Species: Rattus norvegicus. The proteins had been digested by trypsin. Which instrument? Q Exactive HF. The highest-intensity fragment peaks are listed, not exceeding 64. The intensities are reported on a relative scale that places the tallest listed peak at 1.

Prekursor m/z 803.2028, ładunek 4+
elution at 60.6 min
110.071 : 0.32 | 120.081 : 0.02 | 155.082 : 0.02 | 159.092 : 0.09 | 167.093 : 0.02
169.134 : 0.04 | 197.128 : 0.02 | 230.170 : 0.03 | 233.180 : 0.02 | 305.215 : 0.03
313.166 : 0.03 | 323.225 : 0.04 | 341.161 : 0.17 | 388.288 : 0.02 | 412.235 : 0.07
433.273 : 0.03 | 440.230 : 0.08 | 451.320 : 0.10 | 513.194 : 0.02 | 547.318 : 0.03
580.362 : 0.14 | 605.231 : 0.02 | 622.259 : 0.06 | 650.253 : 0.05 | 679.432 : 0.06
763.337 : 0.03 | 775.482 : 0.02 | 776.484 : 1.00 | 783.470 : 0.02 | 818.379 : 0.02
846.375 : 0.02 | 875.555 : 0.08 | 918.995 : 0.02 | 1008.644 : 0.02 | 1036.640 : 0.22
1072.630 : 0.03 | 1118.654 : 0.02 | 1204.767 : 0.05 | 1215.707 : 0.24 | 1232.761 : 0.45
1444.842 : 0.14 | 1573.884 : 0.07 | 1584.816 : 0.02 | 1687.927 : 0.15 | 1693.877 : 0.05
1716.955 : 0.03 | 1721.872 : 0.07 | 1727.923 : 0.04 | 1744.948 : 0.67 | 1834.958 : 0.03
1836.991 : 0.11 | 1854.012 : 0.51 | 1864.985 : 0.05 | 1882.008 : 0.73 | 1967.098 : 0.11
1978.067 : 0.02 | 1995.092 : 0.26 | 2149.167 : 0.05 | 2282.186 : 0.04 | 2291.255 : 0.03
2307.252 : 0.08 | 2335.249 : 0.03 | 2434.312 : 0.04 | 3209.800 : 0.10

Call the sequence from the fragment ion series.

With a charge of 4+, the precursor at m/z 803.2028 amounts to 3208.782 Da as a neutral molecule.

y series, C-terminal end first, starting from the mass of water plus a proton (19.018):
y1 451.320: +432.302 = K(+304.21)
y2 580.362: +129.042 = E
y3 679.432: +99.070 = V
y4 776.484: +97.052 = P
y5 875.555: +99.071 = V
y7 1118.654: +243.099 = a gap consistent with D + Q, or E + N, or G + W
y8 1215.707: +97.053 = P
MH+ exceeds the last y ion by 1994.08, corresponding to a stretch of undetermined residues

Reading from the N-terminal end, the b series starts at a proton (1.007):
b1 433.273: +432.266 = Q with the terminal +304.21
b2 547.318: +114.045 = N
b4 1036.640: +489.322 = a gap consistent with G + K(+304.21)
b6 1232.761: +196.121 = a gap consistent with P + V
b8 1444.842: +212.081 = a gap consistent with D + P
b9 1573.884: +129.042 = E
b10 1687.927: +114.043 = N
b11 1744.948: +57.021 = G
b12 1882.008: +137.060 = H
b13 1995.092: +113.084 = L/I
b15 2149.167: +154.075 = a gap consistent with G + P
b16 2335.249: +186.082 = W
b17 2434.312: +99.063 = V

From b 2149.167, y 1118.654 and the neutral mass: 57.02 = G

Putting the steps together: [TMTpro]-QN[489.322 Da][196.121 Da][212.081 Da]ENGHLPGWVPVEK[TMTpro]. This is not a full sequence. Each L may be isoleucine.

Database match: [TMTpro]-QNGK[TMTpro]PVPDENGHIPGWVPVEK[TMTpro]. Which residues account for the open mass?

GK[TMTpro] weighs 489.324, for the gap of 489.322.
PV weighs 196.121, for the gap of 196.121.
PD weighs 212.080, for the gap of 212.081.
Total: 3208.781 Da calculated, 3208.782 Da from the precursor.

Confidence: very high, 99%
Fragment ions: immonium H = 110.071, internal PG = 155.082, immonium W = 159.092, internal PV-CO = 169.134, internal PV = 197.128, intact tag = 305.215, internal PGW = 341.161, b1 = 433.273, internal PGWV = 440.230, y1 = 451.320, internal PDENG = 513.194, b2 = 547.318, y2 = 580.362, internal PDENGH = 650.253, y3 = 679.432, y4 = 776.484, y5 = 875.555, a4 = 1008.644, b4 = 1036.640, y7 = 1118.654, a6 = 1204.767, y8 = 1215.707, b6 = 1232.761, b8 = 1444.842, b9 = 1573.884, b10 = 1687.927, a11 = 1716.955, b11-NH3 = 1727.923, b11 = 1744.948, a12 = 1854.012, b12-NH3 = 1864.985, b12 = 1882.008, a13 = 1967.098, b13 = 1995.092, b15 = 2149.167, a16 = 2307.252, b16 = 2335.249, b17 = 2434.312, parent = 3209.800